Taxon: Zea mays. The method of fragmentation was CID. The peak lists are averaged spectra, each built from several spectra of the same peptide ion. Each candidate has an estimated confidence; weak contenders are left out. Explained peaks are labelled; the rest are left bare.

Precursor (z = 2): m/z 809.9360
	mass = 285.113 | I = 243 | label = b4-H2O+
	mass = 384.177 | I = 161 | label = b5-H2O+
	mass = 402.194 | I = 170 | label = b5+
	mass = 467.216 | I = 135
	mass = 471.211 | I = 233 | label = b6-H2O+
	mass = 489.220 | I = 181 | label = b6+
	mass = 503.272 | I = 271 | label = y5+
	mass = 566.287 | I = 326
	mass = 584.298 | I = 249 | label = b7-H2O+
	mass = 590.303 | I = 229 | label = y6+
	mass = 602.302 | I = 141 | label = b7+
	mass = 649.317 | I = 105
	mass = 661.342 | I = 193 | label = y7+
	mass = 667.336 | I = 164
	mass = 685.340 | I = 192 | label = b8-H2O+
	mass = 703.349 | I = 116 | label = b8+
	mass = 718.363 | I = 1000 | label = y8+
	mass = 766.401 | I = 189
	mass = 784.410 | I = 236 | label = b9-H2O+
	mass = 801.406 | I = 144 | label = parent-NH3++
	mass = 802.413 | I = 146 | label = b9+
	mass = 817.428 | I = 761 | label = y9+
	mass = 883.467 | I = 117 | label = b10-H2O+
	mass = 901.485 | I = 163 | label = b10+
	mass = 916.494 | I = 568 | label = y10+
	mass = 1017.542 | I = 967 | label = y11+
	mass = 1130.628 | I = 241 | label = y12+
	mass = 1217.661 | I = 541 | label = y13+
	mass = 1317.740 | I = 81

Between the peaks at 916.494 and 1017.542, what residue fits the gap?
Spacing 101.048 -> threonine (T), residue mass 101.048.

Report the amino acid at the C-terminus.
That is lysine (K).

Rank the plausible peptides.
  GGSTVSITVVGASGDLAK (0.99)

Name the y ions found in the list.
y5, y6, y7, y8, y9, y10, y11, y12 and y13.

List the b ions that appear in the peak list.
b5, b6, b7, b8, b9 and b10.

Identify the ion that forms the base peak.
m/z: 718.363 | Ion: y8+ | Description: the last 8 residues (GASGDLAK), charge 1+